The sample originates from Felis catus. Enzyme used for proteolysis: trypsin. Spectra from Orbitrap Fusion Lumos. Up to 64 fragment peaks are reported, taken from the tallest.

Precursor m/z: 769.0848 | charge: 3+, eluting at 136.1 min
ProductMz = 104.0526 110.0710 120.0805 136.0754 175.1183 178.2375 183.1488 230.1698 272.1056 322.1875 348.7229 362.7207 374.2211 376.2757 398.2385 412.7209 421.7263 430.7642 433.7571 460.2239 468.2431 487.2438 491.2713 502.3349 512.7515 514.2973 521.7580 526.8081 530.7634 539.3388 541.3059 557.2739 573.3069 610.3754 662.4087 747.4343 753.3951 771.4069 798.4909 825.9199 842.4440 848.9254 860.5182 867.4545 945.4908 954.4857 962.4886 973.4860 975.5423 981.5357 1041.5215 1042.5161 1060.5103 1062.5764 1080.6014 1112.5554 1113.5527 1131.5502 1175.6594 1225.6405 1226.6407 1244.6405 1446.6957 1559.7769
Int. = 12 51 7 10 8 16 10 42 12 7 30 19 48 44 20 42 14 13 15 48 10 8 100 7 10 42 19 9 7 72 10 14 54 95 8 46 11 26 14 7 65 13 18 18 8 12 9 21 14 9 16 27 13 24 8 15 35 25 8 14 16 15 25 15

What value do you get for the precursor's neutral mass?
From (m/z − 1.00728) × 3 we get 2304.233 Da.

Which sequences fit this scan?
(tmt)-FHPLAADVLASSSYDLTIR
ID confidence: 0.99

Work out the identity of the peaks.
110.0710 -> immonium H | 120.0805 -> immonium F | 136.0754 -> immonium Y | 175.1183 -> y1 | 230.1698 -> whole tag | 362.7207 -> b4++ | 398.2385 -> b5++ | 433.7571 -> b6++ | 468.2431 -> internal-PLAAD | 491.2713 -> b7++ | 502.3349 -> y4 | 512.7515 -> y9-NH3++ | 514.2973 -> b2 | 867.4545 -> y7 | 954.4857 -> y8 | 981.5357 -> b7 | 1041.5215 -> y9 | 1080.6014 -> b8 | 1112.5554 -> y10 | 1225.6405 -> y11 | 1226.6407 -> y11 isotope

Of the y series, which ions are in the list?
y1, y4, y7, y8, y9, y10 and y11.